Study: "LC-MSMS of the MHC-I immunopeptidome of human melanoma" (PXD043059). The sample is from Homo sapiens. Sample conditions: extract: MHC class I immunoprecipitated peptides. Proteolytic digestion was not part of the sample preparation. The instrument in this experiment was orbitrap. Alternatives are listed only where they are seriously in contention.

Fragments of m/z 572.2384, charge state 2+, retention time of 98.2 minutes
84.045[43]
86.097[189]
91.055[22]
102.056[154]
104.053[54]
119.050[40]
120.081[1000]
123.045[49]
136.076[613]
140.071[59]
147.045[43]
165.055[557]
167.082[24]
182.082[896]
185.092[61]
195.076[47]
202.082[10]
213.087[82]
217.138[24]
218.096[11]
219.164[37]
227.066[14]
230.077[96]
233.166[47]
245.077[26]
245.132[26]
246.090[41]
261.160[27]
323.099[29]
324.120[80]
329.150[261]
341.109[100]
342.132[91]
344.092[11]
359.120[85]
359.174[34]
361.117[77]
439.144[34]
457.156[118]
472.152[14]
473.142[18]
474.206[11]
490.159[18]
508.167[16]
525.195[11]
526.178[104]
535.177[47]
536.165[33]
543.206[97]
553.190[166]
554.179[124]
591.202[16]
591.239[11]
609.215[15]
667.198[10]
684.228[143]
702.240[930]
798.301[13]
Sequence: (pyro)-QTEDNMLFY
Chance of being right: 99%
Modifications: cyclisation to pyroglutamate on the N-terminus; Elemental formula: C51H70N10O18S; Backbone bonds with an ion: 6 of 8; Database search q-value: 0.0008; Protein: Regulator of MON1-CCZ1 complex (RMC1, Q96DM3); Protein positions: 602-610; Observed mass: 1142.462 Da
Peaks accounted for:
m/z 120.081: immonium F
m/z 702.240: b6
m/z 182.082: y1
m/z 136.076: immonium Y
m/z 329.150: y2
m/z 86.097: immonium L/I
m/z 553.190: b5-18
m/z 102.056: immonium E
m/z 684.228: b6-18
m/z 457.156: b4
m/z 341.109: EDN-18 internal
m/z 230.077: DN internal
m/z 342.132: b3
m/z 359.120: EDN internal
m/z 213.087: b2
m/z 324.120: b3-18
m/z 361.117: DNM internal
m/z 185.092: a2
m/z 104.053: immonium M
m/z 195.076: b2-18
m/z 233.166: LF-28 internal
m/z 84.045: a1
m/z 246.090: NM internal
m/z 359.174: NML internal
m/z 439.144: b4-18
m/z 261.160: LF internal
m/z 245.132: ML internal
m/z 245.077: ED internal
m/z 217.138: ML-28 internal
m/z 490.159: EDNM internal
m/z 227.066: ED-18 internal
m/z 798.301: b7-17
m/z 218.096: NM-28 internal
m/z 474.206: DNML internal
m/z 202.082: DN-28 internal